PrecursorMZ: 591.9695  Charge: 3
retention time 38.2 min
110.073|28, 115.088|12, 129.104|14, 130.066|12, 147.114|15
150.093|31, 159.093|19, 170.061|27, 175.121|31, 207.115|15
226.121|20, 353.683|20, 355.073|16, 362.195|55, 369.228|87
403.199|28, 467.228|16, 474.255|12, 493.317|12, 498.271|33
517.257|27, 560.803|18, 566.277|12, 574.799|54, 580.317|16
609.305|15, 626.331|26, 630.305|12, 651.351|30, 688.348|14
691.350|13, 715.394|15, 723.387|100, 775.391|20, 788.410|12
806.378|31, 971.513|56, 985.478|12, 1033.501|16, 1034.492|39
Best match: QTLEHVDLDPQEPPR, probability 90%
Chemical formula: C76H120N22O27 | Monoisotopic mass: 1772.8693 Da | Precursor error: +9.8 ppm | Taxon: Homo sapiens | Residues the ladder does not order: Q1-H5, V6-D9
Fragment assignments:
723.387	y6
369.228	y3
362.195	y6++
1034.492	b9-NH3
498.271	y4
806.378	b7-NH3
175.121	y1
110.073	imm. H
403.199	b7-H2O++
517.257	b9-H2O++
626.331	y5
226.121	PQ internal
353.683	y6-NH3++
1033.501	b9-H2O
609.305	b5
691.350	b6-NH3
630.305	b11-NH3++
566.277	b10-NH3++

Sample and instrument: The biological source of the sample is Homo sapiens. MS/MS fragmentation: HCD.